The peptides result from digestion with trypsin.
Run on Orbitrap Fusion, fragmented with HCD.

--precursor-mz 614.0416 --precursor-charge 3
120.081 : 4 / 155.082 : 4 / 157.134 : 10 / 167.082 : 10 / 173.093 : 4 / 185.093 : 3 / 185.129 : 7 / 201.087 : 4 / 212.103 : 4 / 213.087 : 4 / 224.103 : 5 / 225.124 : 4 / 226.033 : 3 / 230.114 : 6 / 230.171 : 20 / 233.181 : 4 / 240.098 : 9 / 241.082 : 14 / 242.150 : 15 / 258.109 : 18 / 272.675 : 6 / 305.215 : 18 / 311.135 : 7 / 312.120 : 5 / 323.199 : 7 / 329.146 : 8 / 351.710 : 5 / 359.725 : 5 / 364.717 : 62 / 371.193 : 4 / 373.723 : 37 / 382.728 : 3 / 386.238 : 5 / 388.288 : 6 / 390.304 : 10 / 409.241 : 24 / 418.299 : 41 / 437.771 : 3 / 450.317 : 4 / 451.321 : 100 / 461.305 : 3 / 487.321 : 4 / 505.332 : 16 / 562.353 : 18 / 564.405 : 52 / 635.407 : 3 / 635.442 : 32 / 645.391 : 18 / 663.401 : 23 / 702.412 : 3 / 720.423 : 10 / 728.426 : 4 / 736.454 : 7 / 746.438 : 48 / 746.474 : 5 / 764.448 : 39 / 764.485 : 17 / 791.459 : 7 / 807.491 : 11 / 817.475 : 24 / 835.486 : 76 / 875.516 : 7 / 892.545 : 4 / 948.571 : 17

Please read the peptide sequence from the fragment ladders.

Precursor m/z 614.0416 at 3+ works out to 1839.103 Da neutral mass.

Start at 19.018 (water plus a proton) and follow the y series from the C-terminus:
y1 451.321: +432.303 = K(+304.21)
y2 564.405: +113.084 = L/I
y3 635.442: +71.037 = A
y4 764.485: +129.043 = E
y5 892.545: +128.060 = Q
Spacing between the final y ion and MH+: 947.57 = a gap that this step does not resolve

b series, N-terminal residue first, counted from a proton (1.007):
b1 418.299: +417.292 = L/I with the terminal +304.21
b2 505.332: +87.033 = S
b3 562.353: +57.021 = G
b4 663.401: +101.048 = T
b5 764.448: +101.047 = T
b6 835.486: +71.038 = A
b7 948.571: +113.085 = L/I

Spectrum assigned to [TMTpro]-ISGTTALQEALK[TMTpro] (calc. 1839.096 Da). The ladders do not distinguish L from I.

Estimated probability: 99%
Fragment annotation: y1 (451.32), b6 (835.49), y2 (564.41), b5-H2O (746.44), b1 (418.30), b5 (764.45), y3 (635.44), b6-H2O (817.48), b4 (663.40), intact tag (305.22), b3 (562.35), b4-H2O (645.39), internal QE (258.11), b7 (948.57), y4 (764.49), b2 (505.33), internal LQ (242.15), a6 (807.49), a1 (390.30), internal AL-CO (157.13), internal QE-H2O (240.10), internal QEA (329.15), y5-NH3 (875.52), internal QEA-H2O (311.14), internal AL (185.13), a5 (736.45), internal QE-CO (230.11), y4-H2O (746.47), internal TA (173.09), internal LQE (371.19), internal EA (201.09), y5 (892.55), internal TA-H2O (155.08), b2-H2O (487.32), a4 (635.41), y5-H2O^2+ (437.77)